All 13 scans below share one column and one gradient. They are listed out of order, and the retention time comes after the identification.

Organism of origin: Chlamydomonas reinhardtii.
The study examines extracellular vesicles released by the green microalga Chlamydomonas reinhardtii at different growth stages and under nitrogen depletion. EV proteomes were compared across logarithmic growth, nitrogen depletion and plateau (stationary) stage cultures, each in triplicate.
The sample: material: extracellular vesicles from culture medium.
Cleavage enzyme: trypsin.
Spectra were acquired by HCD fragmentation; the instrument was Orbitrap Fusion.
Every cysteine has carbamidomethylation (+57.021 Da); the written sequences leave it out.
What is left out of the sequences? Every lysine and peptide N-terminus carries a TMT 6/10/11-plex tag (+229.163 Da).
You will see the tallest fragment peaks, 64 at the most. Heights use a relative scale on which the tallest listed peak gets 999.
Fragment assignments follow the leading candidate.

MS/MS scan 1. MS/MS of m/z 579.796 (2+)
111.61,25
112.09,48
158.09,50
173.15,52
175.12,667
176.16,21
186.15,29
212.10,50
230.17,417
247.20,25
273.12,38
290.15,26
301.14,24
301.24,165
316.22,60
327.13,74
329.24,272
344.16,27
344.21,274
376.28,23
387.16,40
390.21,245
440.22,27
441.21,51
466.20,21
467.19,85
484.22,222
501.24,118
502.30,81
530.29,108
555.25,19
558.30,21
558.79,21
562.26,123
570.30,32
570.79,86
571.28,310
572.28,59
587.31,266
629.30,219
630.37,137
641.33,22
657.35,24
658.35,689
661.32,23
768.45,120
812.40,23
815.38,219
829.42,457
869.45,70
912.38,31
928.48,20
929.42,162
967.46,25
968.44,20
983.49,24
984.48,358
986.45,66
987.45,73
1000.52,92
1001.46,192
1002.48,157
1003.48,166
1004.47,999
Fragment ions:
m/z 175.12: y1 +R
m/z 290.15: y2 +D
m/z 501.24: y4 +PN
m/z 572.28: y5 +A
m/z 629.30: y6 +G
m/z 815.38: y7 +W
m/z 344.21: b1 +N
m/z 530.29: b2 +W
m/z 587.31: b3 +G
m/z 658.35: b4 +A
m/z 869.45: b6 +PN
m/z 984.48: b7 +D
m/z 158.09: y1-NH3
m/z 273.12: y2-NH3
m/z 387.16: y3-NH3
m/z 484.22: y4-NH3
m/z 555.25: y5-NH3
m/z 641.33: b4-NH3
m/z 316.22: a1
m/z 502.30: a2
m/z 570.79: parent-H2O(2+)
m/z 571.28: parent-NH3(2+)
m/z 212.10: int PN
m/z 327.13: int PND
m/z 112.09: imm R-NH3
m/z 230.17: whole tag
Call: NWGAPNDR (99%)
RT (min): 10.8

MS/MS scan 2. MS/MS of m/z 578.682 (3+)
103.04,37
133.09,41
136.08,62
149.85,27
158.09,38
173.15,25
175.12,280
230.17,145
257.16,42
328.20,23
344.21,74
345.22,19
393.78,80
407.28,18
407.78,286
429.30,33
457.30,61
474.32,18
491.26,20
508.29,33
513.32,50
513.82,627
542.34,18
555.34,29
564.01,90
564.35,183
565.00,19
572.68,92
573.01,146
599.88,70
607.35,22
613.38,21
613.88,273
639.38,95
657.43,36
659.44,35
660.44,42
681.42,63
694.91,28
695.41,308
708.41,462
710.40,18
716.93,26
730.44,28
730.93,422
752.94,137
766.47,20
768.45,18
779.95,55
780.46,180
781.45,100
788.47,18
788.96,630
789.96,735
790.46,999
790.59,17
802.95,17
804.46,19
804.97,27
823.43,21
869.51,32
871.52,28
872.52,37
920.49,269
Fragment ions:
m/z 175.12: y1 +R
m/z 345.22: y3 +AV
m/z 508.29: y4 +Y
m/z 607.35: y5 +V
m/z 708.41: y6 +T
m/z 823.43: y7 +D
m/z 920.49: y8 +P
m/z 639.38: y9(2+) +K
m/z 344.21: b1 +N
m/z 457.30: b2 +L
m/z 407.78: b3(2+) +K
m/z 513.82: b5(2+) +PD
m/z 564.35: b6(2+) +T
m/z 613.88: b7(2+) +V
m/z 695.41: b8(2+) +Y
m/z 730.93: b9(2+) +A
m/z 780.46: b10(2+) +V
m/z 158.09: y1-NH3
m/z 257.16: y2-NH3
m/z 328.20: y3-NH3
m/z 491.26: y4-NH3
m/z 555.34: b6-H2O(2+)
m/z 429.30: a2
m/z 572.68: parent-H2O(3+)
m/z 573.01: parent-NH3(3+)
m/z 136.08: imm Y
m/z 230.17: whole tag
Call: NLKPDTVYAVR (99%)
RT (min): 18.5

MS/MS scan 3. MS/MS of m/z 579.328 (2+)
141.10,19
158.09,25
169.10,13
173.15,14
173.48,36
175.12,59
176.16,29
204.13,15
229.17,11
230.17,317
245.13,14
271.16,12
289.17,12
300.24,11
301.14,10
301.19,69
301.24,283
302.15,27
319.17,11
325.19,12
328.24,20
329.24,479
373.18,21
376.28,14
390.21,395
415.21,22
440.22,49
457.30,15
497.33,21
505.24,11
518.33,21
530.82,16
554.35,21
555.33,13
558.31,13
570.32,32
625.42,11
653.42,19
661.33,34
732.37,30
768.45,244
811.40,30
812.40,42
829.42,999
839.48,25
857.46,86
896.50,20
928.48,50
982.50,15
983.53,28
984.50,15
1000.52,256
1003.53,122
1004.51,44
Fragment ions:
m/z 175.12: y1 +R
m/z 319.17: y3 +GS
m/z 390.21: y4 +A
m/z 505.24: y5 +D
m/z 661.33: y7 +GV
m/z 732.37: y8 +A
m/z 829.42: y9 +P
m/z 415.21: y9(2+)
m/z 329.24: b1 +V
m/z 497.33: b3 +PA
m/z 554.35: b4 +G
m/z 653.42: b5 +V
m/z 768.45: b6 +D
m/z 839.48: b7 +A
m/z 896.50: b8 +G
m/z 983.53: b9 +S
m/z 158.09: y1-NH3
m/z 245.13: y2-NH3
m/z 302.15: y3-NH3
m/z 373.18: y4-NH3
m/z 811.40: y9-H2O
m/z 812.40: y9-NH3
m/z 301.24: a1
m/z 625.42: a5
m/z 570.32: parent-H2O(2+)
m/z 141.10: int PA-CO
m/z 169.10: int PA
m/z 325.19: int PAGV
m/z 440.22: int PAGVD
m/z 230.17: whole tag
Call: VPAGVDAGSR (99%)
RT (min): 10.9

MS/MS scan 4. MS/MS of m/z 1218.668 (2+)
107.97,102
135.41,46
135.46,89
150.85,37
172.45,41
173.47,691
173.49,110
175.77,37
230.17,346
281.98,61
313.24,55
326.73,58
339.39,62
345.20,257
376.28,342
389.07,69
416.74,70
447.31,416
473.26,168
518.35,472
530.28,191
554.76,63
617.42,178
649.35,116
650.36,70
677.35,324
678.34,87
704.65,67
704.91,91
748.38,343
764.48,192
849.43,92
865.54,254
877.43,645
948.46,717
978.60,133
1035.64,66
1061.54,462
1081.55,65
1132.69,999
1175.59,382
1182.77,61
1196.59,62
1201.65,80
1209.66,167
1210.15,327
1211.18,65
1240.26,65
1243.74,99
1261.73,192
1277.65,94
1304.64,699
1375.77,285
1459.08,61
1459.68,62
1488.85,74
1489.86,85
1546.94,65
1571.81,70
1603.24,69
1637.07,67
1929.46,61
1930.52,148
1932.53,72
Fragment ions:
m/z 376.28: y1 +K
m/z 447.31: y2 +A
m/z 518.35: y3 +A
m/z 617.42: y4 +V
m/z 764.48: y5 +F
m/z 865.54: y6 +T
m/z 1035.64: y8 +GL
m/z 1132.69: y9 +P
m/z 1261.73: y10 +E
m/z 1375.77: y11 +N
m/z 1488.85: y12 +I
m/z 345.20: b1 +D
m/z 473.26: b2 +Q
m/z 530.28: b3 +G
m/z 677.35: b4 +F
m/z 748.38: b5 +A
m/z 877.43: b6 +E
m/z 948.46: b7 +A
m/z 1061.54: b8 +I
m/z 1175.59: b9 +N
m/z 1304.64: b10 +E
m/z 649.35: a4
m/z 849.43: a6
m/z 1209.66: parent-H2O(2+)
m/z 1210.15: parent-NH3(2+)
m/z 230.17: whole tag
m/z 1489.86: y12 M+1
Call: DQGFAEAINEPGLTFVAAK (99%)
RT (min): 32.6

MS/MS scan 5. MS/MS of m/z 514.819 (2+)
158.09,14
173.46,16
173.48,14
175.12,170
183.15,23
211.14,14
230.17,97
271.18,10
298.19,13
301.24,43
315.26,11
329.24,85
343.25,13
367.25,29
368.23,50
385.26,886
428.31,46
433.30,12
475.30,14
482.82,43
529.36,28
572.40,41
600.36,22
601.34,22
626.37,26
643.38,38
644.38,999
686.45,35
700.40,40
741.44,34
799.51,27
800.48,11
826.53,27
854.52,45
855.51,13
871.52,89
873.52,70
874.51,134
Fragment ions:
m/z 175.12: y1 +R
m/z 385.26: y3 +PI
m/z 601.34: y5 +TD
m/z 700.40: y6 +V
m/z 329.24: b1 +V
m/z 428.31: b2 +V
m/z 529.36: b3 +T
m/z 644.38: b4 +D
m/z 741.44: b5 +P
m/z 854.52: b6 +I
m/z 158.09: y1-NH3
m/z 271.18: y2-NH3
m/z 367.25: y3-H2O
m/z 368.23: y3-NH3
m/z 626.37: b4-H2O
m/z 301.24: a1
m/z 826.53: a6
m/z 183.15: int PI-CO
m/z 211.14: int PI
m/z 230.17: whole tag
Call: VVTDPIR (98%)
RT (min): 15.1

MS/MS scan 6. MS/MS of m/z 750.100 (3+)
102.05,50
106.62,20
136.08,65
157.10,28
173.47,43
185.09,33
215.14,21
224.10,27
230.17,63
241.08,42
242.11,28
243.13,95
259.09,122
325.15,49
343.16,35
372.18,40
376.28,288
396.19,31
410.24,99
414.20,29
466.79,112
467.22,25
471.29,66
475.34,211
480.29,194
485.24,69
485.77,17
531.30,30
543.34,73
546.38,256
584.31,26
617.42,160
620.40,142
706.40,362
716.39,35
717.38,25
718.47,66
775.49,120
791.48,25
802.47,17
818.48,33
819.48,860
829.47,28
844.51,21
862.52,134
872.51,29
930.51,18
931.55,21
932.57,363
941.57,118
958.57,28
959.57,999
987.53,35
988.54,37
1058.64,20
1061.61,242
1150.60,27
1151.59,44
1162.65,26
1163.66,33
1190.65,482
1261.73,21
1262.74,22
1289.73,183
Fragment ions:
m/z 376.28: y1 +K
m/z 475.34: y2 +V
m/z 546.38: y3 +A
m/z 617.42: y4 +A
m/z 718.47: y5 +T
m/z 775.49: y6 +G
m/z 862.52: y7 +S
m/z 959.57: y8 +P
m/z 480.29: y8(2+)
m/z 1058.64: y9 +V
m/z 543.34: b3 +LEA
m/z 706.40: b4 +Y
m/z 819.48: b5 +L
m/z 932.57: b6 +L
m/z 1061.61: b7 +E
m/z 1190.65: b8 +E
m/z 1289.73: b9 +V
m/z 844.51: y7-H2O
m/z 941.57: y8-H2O
m/z 471.29: y8-H2O(2+)
m/z 1261.73: a9
m/z 157.10: int PS-CO
m/z 185.09: int PS
m/z 215.14: int LE-CO
m/z 224.10: int PSG-H2O
m/z 241.08: int EE-H2O
m/z 242.11: int PSG
m/z 243.13: int LE
m/z 259.09: int EE
m/z 343.16: int PSGT
m/z 372.18: int LEE
m/z 414.20: int PSGTA
m/z 485.24: int PSGTAA
m/z 102.05: imm E
m/z 136.08: imm Y
m/z 230.17: whole tag
m/z 1262.74: a9 M+1
Call: LEAYLLEEVPSGTAAVK (99%)
RT (min): 34.3

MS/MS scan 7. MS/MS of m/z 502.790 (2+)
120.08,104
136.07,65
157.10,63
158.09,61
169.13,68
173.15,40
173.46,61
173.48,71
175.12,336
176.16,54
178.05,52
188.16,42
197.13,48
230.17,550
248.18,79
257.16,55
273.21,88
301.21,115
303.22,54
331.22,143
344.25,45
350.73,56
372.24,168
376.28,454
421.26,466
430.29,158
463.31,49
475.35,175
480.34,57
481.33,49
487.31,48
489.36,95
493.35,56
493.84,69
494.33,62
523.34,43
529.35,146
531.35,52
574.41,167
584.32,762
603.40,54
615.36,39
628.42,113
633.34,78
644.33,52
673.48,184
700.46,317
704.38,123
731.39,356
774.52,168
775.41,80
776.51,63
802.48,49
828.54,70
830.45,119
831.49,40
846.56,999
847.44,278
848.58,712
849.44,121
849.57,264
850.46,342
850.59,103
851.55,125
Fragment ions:
m/z 175.12: y1 +R
m/z 421.26: y3 +FV
m/z 633.34: y5 +PD
m/z 704.38: y6 +A
m/z 301.21: b1 +A
m/z 372.24: b2 +A
m/z 584.32: b4 +PD
m/z 731.39: b5 +F
m/z 158.09: y1-NH3
m/z 257.16: y2-NH3
m/z 273.21: a1
m/z 344.25: a2
m/z 120.08: imm F
m/z 230.17: whole tag
Call: AAPDFVR (90%)
RT (min): 14.4

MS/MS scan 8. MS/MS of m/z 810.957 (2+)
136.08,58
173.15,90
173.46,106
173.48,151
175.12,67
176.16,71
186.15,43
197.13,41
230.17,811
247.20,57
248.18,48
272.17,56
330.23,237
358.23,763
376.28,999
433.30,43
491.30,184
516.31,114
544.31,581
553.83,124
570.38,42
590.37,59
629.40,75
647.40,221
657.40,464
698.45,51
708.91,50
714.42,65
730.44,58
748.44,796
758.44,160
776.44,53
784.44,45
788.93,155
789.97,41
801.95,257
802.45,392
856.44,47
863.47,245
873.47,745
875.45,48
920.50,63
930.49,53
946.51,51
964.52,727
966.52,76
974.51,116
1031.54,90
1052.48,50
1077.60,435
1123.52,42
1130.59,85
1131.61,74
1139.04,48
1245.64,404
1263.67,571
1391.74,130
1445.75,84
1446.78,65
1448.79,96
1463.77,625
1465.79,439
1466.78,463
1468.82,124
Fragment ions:
m/z 376.28: y1 +K
m/z 491.30: y2 +D
m/z 590.37: y3 +V
m/z 647.40: y4 +G
m/z 748.44: y5 +T
m/z 863.47: y6 +D
m/z 964.52: y7 +T
m/z 1077.60: y8 +I
m/z 1263.67: y9 +W
m/z 358.23: b1 +Q
m/z 544.31: b2 +W
m/z 657.40: b3 +I
m/z 758.44: b4 +T
m/z 873.47: b5 +D
m/z 974.51: b6 +T
m/z 1031.54: b7 +G
m/z 1130.59: b8 +V
m/z 1245.64: b9 +D
m/z 730.44: y5-H2O
m/z 946.51: y7-H2O
m/z 856.44: b5-NH3
m/z 330.23: a1
m/z 516.31: a2
m/z 629.40: a3
m/z 801.95: parent-H2O(2+)
m/z 802.45: parent-NH3(2+)
m/z 230.17: whole tag
Call: QWITDTGVDK (99%)
RT (min): 23.1

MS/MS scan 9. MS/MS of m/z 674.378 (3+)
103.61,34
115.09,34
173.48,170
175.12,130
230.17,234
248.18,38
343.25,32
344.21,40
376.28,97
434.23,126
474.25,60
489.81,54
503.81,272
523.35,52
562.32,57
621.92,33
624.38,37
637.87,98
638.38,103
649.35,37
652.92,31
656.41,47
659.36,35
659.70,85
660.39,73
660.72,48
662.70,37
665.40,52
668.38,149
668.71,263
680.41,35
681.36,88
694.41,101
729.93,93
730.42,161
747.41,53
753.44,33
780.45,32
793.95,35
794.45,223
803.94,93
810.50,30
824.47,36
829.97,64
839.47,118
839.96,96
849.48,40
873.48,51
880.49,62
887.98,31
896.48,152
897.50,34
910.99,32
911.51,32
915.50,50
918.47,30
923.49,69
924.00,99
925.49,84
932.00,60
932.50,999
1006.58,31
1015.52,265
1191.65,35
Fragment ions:
m/z 175.12: y1 +R
m/z 434.23: y4 +ATS
m/z 747.41: y7 +LAE
m/z 918.47: y9 +GN
m/z 1015.52: y10 +P
m/z 803.94: y13(2+) +FSK
m/z 839.47: y14(2+) +A
m/z 344.21: b1 +N
m/z 562.32: b3 +AF
m/z 649.35: b4 +S
m/z 503.81: b5(2+) +K
m/z 637.87: b8(2+) +PGN
m/z 694.41: b9(2+) +L
m/z 729.93: b10(2+) +A
m/z 794.45: b11(2+) +E
m/z 829.97: b12(2+) +A
m/z 880.49: b13(2+) +T
m/z 924.00: b14(2+) +S
m/z 915.50: b14-NH3(2+)
m/z 668.38: parent-H2O(3+)
m/z 668.71: parent-NH3(3+)
m/z 230.17: whole tag
Call: NAFSKPGNLAEATSR (99%)
RT (min): 18.3

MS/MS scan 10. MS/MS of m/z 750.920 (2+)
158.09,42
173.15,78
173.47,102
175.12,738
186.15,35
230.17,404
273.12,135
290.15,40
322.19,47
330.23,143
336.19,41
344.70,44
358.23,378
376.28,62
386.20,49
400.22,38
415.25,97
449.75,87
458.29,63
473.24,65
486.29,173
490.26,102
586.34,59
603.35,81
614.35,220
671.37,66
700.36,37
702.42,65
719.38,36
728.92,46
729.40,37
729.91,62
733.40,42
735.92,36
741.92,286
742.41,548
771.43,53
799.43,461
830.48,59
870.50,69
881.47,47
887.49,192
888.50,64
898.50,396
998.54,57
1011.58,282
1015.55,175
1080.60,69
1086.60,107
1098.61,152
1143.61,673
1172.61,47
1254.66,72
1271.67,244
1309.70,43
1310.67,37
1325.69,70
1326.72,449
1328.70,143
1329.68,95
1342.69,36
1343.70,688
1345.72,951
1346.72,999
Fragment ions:
m/z 175.12: y1 +R
m/z 290.15: y2 +D
m/z 490.26: y4 +SL
m/z 603.35: y5 +L
m/z 702.42: y6 +V
m/z 830.48: y7 +Q
m/z 887.49: y8 +G
m/z 1015.55: y9 +Q
m/z 1086.60: y10 +A
m/z 1143.61: y11 +G
m/z 358.23: b1 +Q
m/z 415.25: b2 +G
m/z 486.29: b3 +A
m/z 614.35: b4 +Q
m/z 671.37: b5 +G
m/z 799.43: b6 +Q
m/z 898.50: b7 +V
m/z 1011.58: b8 +L
m/z 1098.61: b9 +S
m/z 1326.72: b11 +LD
m/z 158.09: y1-NH3
m/z 273.12: y2-NH3
m/z 386.20: y3-NH3
m/z 473.24: y4-NH3
m/z 881.47: b7-NH3
m/z 1080.60: b9-H2O
m/z 1309.70: b11-NH3
m/z 330.23: a1
m/z 458.29: a3
m/z 771.43: a6
m/z 870.50: a7
m/z 741.92: parent-H2O(2+)
m/z 742.41: parent-NH3(2+)
m/z 230.17: whole tag
Call: QGAQGQVLSLDR (99%)
RT (min): 15.5

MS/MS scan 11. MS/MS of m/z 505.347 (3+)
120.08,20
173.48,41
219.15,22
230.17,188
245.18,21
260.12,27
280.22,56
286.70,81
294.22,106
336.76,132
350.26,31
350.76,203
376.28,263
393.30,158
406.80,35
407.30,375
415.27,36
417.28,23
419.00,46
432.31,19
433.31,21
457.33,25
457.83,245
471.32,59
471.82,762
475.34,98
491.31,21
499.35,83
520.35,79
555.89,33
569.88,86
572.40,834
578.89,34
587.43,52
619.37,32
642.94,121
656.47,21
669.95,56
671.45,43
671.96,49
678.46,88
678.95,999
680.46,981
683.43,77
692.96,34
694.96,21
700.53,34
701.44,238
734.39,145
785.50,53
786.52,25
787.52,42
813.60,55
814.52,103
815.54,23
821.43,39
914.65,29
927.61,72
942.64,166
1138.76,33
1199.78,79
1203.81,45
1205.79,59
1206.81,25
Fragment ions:
m/z 376.28: y1 +K
m/z 475.34: y2 +V
m/z 572.40: y3 +P
m/z 286.70: y3(2+)
m/z 701.44: y4 +E
m/z 814.52: y5 +L
m/z 927.61: y6 +L
m/z 587.43: b1 +K
m/z 294.22: b1(2+)
m/z 350.76: b2(2+) +L
m/z 813.60: b3 +L
m/z 407.30: b3(2+)
m/z 942.64: b4 +E
m/z 471.82: b4(2+)
m/z 520.35: b5(2+) +P
m/z 1138.76: b6 +V
m/z 569.88: b6(2+)
m/z 683.43: y4-H2O
m/z 914.65: a4
m/z 499.35: parent-H2O(3+)
m/z 230.17: whole tag
Call: KLLEPVK (99%)
RT (min): 20.9

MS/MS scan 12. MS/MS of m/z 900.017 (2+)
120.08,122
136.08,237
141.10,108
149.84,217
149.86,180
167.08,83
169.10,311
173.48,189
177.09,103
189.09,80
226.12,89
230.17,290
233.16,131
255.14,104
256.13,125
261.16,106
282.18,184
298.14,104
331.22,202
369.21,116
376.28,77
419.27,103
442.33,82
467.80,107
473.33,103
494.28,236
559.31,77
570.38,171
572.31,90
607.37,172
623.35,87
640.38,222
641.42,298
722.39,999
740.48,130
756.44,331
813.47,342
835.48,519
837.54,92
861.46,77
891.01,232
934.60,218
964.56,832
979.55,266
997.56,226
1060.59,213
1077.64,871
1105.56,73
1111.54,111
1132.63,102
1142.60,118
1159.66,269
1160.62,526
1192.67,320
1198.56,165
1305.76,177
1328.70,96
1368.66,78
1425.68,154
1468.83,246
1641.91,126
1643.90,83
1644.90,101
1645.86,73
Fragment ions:
m/z 640.38: y6
m/z 964.56: y9 +PQV
m/z 1077.64: y10 +L
m/z 1192.67: y11 +D
m/z 1305.76: y12 +I
m/z 1468.83: y13 +Y
m/z 331.22: b1 +T
m/z 494.28: b2 +Y
m/z 607.37: b3 +I
m/z 722.39: b4 +D
m/z 835.48: b5 +L
m/z 1060.59: b7 +PQ
m/z 1159.66: b8 +V
m/z 255.14: y2-NH3
m/z 623.35: y6-NH3
m/z 891.01: parent-H2O(2+)
m/z 141.10: int PA-CO
m/z 169.10: int PA
m/z 226.12: int PQ
m/z 282.18: int PAL
m/z 369.21: int PALS
m/z 136.08: imm Y
m/z 230.17: whole tag
Call: TYIDLPQVPALSPR (99%)
RT (min): 31.9

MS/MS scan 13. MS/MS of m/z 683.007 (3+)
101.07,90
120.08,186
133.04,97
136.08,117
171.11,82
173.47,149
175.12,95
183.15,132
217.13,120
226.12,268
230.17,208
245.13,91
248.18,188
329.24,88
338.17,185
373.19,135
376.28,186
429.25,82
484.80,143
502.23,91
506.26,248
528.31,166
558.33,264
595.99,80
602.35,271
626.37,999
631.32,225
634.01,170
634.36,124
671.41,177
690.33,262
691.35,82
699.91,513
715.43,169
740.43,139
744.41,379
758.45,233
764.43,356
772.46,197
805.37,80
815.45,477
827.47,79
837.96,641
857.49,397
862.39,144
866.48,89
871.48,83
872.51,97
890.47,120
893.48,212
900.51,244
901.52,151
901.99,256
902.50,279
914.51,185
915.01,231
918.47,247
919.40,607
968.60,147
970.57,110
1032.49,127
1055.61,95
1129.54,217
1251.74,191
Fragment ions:
m/z 175.12: y1 +R
m/z 690.33: y7
m/z 805.37: y8 +D
m/z 862.39: y9 +G
m/z 919.40: y10 +G
m/z 1032.49: y11 +L
m/z 1129.54: y12 +P
m/z 558.33: b3 +AAW
m/z 671.41: b4 +L
m/z 758.45: b5 +S
m/z 918.47: b6 +C
m/z 740.43: b5-H2O
m/z 133.04: imm C(cam)
m/z 230.17: whole tag
Call: AAWLSCPLGGDGGGACLR (99%)
RT (min): 28.0